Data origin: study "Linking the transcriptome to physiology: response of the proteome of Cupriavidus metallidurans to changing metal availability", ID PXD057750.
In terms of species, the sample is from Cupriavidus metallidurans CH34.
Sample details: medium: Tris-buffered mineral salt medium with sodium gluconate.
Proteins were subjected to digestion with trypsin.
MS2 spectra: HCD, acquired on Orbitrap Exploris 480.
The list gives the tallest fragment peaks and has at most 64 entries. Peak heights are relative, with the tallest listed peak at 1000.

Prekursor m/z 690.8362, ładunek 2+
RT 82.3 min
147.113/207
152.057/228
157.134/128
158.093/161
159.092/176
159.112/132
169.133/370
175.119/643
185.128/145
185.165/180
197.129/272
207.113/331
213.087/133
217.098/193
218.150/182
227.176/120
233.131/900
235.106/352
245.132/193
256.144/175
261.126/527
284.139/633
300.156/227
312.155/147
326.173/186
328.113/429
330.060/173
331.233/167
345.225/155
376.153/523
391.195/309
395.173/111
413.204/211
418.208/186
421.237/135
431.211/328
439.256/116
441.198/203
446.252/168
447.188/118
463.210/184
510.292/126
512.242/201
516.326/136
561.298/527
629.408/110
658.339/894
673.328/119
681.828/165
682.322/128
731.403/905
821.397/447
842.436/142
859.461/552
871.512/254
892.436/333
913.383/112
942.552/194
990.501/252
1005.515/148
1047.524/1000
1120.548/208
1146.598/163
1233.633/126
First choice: M(ox)LDLAYPDDIAK
Confidence in the match: 99%
Monoisotopic mass: 1379.6643 Da
Bonds covered: 9 of 11
Protein: DNA-directed RNA polymerase subunit beta (rpoB, Q1LI20)
Position in protein: 1214-1225
Measured neutral mass: 1379.658 Da
Order taken from the database: P7-D9
Explained peaks:
147.113  y1
197.129  b2-CH4SO
218.150  y2
233.131  a2
261.126  b2
300.156  internal-DLA
312.155  b3-CH4SO
328.113  internal-PDD
331.233  y3
376.153  b3
441.198  internal-PDDI
447.188  internal-AYPD
658.339  y6
681.828  precursor-H2O^2+
682.322  precursor-NH3^2+
821.397  y7
892.436  y8
1005.515  y9
1120.548  y10
1233.633  y11
Likely also present: FSVGMQGIAVSER, charge 2, m/z 690.85; its peaks: y1 175.119, b2 235.106, b4 391.195, y5 561.298, y7 731.403, y8 859.461, b10 990.501, y10 1047.524